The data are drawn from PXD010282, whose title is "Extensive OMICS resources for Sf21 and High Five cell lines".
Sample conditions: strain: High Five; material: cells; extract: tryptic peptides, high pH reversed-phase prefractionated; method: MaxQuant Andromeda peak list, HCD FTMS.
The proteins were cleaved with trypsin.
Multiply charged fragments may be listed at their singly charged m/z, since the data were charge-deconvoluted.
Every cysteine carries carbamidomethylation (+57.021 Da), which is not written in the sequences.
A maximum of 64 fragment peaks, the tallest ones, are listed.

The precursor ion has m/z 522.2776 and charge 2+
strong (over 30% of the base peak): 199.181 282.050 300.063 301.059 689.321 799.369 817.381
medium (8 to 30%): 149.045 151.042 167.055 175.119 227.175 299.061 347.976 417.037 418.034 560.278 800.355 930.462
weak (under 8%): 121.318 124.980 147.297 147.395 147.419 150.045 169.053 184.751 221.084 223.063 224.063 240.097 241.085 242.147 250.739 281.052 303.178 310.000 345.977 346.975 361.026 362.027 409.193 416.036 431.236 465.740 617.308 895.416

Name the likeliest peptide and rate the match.
  LLQEEQQR (99%)

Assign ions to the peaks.
175.12 (y1), 199.18 (a2), 227.18 (b2), 303.18 (y2), 409.19 (y6++), 431.24 (y3), 465.74 (y7++), 560.28 (y4), 689.32 (y5), 799.37 (y6-H2O), 800.36 (y6-NH3), 817.38 (y6), 930.46 (y7)

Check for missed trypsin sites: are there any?
Count: 0.